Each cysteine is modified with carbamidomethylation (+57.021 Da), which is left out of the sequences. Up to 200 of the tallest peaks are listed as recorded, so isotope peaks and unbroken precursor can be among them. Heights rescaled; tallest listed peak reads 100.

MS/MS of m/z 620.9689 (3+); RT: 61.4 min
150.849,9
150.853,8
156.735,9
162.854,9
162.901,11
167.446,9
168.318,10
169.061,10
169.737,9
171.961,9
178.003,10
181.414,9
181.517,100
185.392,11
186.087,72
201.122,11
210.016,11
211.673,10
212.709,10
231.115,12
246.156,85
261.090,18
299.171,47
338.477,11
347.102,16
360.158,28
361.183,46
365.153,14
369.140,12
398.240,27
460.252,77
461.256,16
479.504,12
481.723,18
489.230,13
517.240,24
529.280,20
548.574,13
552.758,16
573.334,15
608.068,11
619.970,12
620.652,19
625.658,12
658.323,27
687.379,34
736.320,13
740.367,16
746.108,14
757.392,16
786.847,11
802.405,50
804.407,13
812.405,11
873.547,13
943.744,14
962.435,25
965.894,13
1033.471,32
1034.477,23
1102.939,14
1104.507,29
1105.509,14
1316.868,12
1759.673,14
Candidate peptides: {"ANIVMEVAACDNLVDAR": "almost certain, 99%"}
Monoisotopic mass: 1859.8870 Da
Precursor error: -1.1 ppm
Backbone bonds with an ion: 14 of 16
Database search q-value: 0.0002
Protein match: Uncharacterized protein (CHLRE_12g486650v5, A0A2K3D2F4)
Protein positions: 990-1006
Observed mass: 1859.885 Da
Residues whose order the peaks leave open: A1-N2, A16-R17
Peaks accounted for: 246.16 (y_2) | 460.25 (y_4) | 186.09 (b_2) | 802.41 (y_7) | 299.17 (b_3) | 361.18 (y_3) | 687.38 (y_6) | 1033.47 (y_9) | 1104.51 (y_10) | 360.16 (internal-VME) | 398.24 (b_4) | 658.32 (b_6) | 962.44 (y_8) | 517.24 (y_9 2+) | 1034.48 (y_9 M+1) | 529.28 (b_5) | 481.72 (y_8 2+) | 261.09 (internal-ME) | 552.76 (y_10 2+) | 347.10 (internal-ACD) | 740.37 (b_7-NH3) | 757.39 (b_7) | 461.26 (y_4 M+1) | 573.33 (y_5) | 1105.51 (y_10 M+1) | 231.12 (internal-VM) | 169.06 (b_2-NH3)

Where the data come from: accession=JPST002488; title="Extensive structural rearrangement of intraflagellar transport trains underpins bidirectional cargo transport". Species of origin: Chlamydomonas reinhardtii. Sample conditions: strain: CC-4422 (dhc1b-3, mt+); genotype: dhc1b-3 temperature-sensitive dynein-2 heavy chain mutant; material: cilia; treatment: 34 °C for 10 hours, in situ DSSO cross-linking; medium: Tris-acetate-phosphate (TAP); extract: DSSO cross-linked peptides, size exclusion chromatography fraction; fraction: SEC C4. Proteolysis: trypsin. Acquisition was done on Orbitrap Eclipse.